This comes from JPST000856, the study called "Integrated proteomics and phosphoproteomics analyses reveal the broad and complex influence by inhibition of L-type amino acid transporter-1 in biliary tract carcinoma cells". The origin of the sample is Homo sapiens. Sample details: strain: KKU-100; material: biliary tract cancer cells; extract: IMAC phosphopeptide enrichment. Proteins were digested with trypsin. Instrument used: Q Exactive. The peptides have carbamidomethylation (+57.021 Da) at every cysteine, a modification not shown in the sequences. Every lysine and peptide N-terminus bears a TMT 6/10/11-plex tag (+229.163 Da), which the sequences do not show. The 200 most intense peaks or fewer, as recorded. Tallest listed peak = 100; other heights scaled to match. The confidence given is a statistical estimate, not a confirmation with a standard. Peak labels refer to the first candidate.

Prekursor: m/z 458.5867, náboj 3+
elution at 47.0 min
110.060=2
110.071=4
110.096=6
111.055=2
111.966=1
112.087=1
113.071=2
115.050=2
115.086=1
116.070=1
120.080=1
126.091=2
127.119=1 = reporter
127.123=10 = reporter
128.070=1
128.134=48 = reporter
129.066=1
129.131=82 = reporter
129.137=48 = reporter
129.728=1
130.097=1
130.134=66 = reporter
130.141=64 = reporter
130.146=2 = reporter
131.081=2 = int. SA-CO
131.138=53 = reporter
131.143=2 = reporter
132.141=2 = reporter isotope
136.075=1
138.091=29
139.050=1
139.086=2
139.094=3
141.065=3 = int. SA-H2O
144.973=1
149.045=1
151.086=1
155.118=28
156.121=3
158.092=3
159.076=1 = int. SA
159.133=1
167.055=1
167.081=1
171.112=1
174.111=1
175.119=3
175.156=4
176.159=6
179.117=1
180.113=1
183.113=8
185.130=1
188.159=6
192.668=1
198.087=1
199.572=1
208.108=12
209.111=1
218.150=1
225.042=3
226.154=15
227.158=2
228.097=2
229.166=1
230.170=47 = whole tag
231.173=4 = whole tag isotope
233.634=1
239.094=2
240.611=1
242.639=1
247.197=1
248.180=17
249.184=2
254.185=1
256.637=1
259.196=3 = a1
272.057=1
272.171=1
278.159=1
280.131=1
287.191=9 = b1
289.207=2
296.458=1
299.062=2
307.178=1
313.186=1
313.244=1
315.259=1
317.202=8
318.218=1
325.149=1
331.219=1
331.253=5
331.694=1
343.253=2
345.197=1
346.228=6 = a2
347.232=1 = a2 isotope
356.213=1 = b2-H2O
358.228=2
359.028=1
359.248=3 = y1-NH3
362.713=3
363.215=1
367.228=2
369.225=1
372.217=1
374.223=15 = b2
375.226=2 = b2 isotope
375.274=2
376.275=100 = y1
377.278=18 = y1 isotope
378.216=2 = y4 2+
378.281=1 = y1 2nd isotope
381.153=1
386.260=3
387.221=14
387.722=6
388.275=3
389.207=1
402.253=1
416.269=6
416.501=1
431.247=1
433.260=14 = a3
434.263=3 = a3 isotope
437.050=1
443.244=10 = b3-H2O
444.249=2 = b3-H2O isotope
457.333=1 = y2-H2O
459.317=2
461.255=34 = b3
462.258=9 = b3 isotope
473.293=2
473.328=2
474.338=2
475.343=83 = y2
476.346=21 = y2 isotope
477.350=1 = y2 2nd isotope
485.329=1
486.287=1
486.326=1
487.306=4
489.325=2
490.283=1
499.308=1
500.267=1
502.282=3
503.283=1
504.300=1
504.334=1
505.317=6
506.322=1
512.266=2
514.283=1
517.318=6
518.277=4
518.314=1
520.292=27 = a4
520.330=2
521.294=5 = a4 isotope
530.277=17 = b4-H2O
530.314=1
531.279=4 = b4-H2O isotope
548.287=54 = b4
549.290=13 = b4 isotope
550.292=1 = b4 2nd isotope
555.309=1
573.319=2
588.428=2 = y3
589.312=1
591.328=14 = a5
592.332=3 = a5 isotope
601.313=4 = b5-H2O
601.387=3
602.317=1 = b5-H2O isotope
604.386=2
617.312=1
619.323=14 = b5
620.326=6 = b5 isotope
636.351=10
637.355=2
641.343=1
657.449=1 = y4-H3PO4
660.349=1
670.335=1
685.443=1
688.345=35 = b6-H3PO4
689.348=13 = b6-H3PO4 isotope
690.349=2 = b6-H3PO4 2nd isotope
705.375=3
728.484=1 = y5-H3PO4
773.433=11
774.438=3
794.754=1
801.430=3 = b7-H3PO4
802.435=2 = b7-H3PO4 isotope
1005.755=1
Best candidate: GSSSAS[Phospho]IVK (0.99)
Mods: phosphorylation on S6
Monoisotopic mass: 1372.7369 Da
Backbone bonds with an ion: 8 of 8
Taxon: Homo sapiens
Order not shown by the fragments: none